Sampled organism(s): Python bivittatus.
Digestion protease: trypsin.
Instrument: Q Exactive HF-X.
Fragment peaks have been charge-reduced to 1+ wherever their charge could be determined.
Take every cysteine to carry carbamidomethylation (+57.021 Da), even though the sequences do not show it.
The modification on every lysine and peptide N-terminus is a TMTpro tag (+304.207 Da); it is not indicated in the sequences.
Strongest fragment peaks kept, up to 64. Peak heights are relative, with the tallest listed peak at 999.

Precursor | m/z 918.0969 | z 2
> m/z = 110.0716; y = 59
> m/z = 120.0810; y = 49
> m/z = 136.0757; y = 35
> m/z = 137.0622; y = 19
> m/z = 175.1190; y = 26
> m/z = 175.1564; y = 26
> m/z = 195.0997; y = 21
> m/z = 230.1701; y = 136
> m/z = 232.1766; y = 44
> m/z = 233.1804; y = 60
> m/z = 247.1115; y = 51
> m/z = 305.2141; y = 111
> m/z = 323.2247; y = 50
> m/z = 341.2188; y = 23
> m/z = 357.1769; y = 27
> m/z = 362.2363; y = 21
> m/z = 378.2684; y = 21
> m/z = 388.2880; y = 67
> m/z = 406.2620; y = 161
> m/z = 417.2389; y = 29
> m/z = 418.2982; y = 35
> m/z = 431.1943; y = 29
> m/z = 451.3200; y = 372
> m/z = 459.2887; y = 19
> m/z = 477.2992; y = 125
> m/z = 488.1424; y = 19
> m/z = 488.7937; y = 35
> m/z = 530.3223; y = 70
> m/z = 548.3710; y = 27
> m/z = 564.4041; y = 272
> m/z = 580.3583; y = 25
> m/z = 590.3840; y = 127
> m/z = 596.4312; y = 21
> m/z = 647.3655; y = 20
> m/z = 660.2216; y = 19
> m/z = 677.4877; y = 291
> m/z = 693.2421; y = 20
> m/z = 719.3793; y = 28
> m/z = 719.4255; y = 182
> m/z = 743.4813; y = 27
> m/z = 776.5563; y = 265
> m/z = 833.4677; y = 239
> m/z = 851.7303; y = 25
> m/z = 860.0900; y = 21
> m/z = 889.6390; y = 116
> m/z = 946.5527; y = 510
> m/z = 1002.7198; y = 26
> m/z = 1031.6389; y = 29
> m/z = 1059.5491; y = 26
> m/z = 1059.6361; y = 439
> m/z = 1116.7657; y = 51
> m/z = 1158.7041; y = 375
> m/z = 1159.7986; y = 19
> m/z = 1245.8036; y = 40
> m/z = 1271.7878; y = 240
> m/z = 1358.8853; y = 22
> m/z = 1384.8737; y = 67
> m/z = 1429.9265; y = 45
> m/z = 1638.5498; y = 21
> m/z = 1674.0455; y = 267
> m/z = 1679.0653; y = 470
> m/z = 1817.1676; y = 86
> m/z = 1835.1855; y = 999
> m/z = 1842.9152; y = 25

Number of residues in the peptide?
Peptide length = 11 residues.

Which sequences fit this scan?
TALENLIVLLK [almost certain]

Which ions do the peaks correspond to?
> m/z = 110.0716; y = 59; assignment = ?
> m/z = 120.0810; y = 49; assignment = ?
> m/z = 136.0757; y = 35; assignment = ?
> m/z = 137.0622; y = 19; assignment = ?
> m/z = 175.1190; y = 26; assignment = ?
> m/z = 175.1564; y = 26; assignment = ?
> m/z = 195.0997; y = 21; assignment = ?
> m/z = 230.1701; y = 136; assignment = ?
> m/z = 232.1766; y = 44; assignment = ?
> m/z = 233.1804; y = 60; assignment = ?
> m/z = 247.1115; y = 51; assignment = ?
> m/z = 305.2141; y = 111; assignment = tag ion
> m/z = 323.2247; y = 50; assignment = ?
> m/z = 341.2188; y = 23; assignment = internal-NLI
> m/z = 357.1769; y = 27; assignment = internal-LEN
> m/z = 362.2363; y = 21; assignment = ?
> m/z = 378.2684; y = 21; assignment = a1
> m/z = 388.2880; y = 67; assignment = ?
> m/z = 406.2620; y = 161; assignment = b1
> m/z = 417.2389; y = 29; assignment = ?
> m/z = 418.2982; y = 35; assignment = ?
> m/z = 431.1943; y = 29; assignment = ?
> m/z = 451.3200; y = 372; assignment = y1
> m/z = 459.2887; y = 19; assignment = b2-H2O
> m/z = 477.2992; y = 125; assignment = b2
> m/z = 488.1424; y = 19; assignment = ?
> m/z = 488.7937; y = 35; assignment = ?
> m/z = 530.3223; y = 70; assignment = ?
> m/z = 548.3710; y = 27; assignment = ?
> m/z = 564.4041; y = 272; assignment = y2
> m/z = 580.3583; y = 25; assignment = ?
> m/z = 590.3840; y = 127; assignment = b3
> m/z = 596.4312; y = 21; assignment = ?
> m/z = 647.3655; y = 20; assignment = ?
> m/z = 660.2216; y = 19; assignment = ?
> m/z = 677.4877; y = 291; assignment = y3
> m/z = 693.2421; y = 20; assignment = ?
> m/z = 719.3793; y = 28; assignment = ?
> m/z = 719.4255; y = 182; assignment = b4
> m/z = 743.4813; y = 27; assignment = ?
> m/z = 776.5563; y = 265; assignment = y4
> m/z = 833.4677; y = 239; assignment = b5
> m/z = 851.7303; y = 25; assignment = ?
> m/z = 860.0900; y = 21; assignment = ?
> m/z = 889.6390; y = 116; assignment = y5
> m/z = 946.5527; y = 510; assignment = b6
> m/z = 1002.7198; y = 26; assignment = y6
> m/z = 1031.6389; y = 29; assignment = a7
> m/z = 1059.5491; y = 26; assignment = ?
> m/z = 1059.6361; y = 439; assignment = b7
> m/z = 1116.7657; y = 51; assignment = y7
> m/z = 1158.7041; y = 375; assignment = b8
> m/z = 1159.7986; y = 19; assignment = ?
> m/z = 1245.8036; y = 40; assignment = y8
> m/z = 1271.7878; y = 240; assignment = b9
> m/z = 1358.8853; y = 22; assignment = y9
> m/z = 1384.8737; y = 67; assignment = b10
> m/z = 1429.9265; y = 45; assignment = y10
> m/z = 1638.5498; y = 21; assignment = ?
> m/z = 1674.0455; y = 267; assignment = ?
> m/z = 1679.0653; y = 470; assignment = ?
> m/z = 1817.1676; y = 86; assignment = ?
> m/z = 1835.1855; y = 999; assignment = precursor
> m/z = 1842.9152; y = 25; assignment = ?

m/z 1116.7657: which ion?
m/z 1116.7657 = y7; the last 7 residues (NLIVLLK), charge 1+.

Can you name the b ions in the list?
b1, b2, b3, b4, b5, b6, b7, b8, b9 and b10.